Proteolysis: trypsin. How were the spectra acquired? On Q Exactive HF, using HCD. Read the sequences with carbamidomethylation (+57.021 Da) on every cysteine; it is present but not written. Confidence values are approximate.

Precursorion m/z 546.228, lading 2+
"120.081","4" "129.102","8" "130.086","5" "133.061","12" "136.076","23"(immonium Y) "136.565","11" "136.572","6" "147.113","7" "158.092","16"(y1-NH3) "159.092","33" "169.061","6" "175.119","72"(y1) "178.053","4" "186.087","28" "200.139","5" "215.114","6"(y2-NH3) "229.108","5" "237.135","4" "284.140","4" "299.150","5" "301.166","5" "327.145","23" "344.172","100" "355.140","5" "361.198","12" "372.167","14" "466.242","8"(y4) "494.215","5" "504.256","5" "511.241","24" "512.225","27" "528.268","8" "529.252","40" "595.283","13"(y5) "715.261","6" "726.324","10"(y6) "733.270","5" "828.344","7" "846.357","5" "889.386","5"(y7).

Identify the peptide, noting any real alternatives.
SDYMEYAGR
ID confidence: secure, 99%
Other candidates: none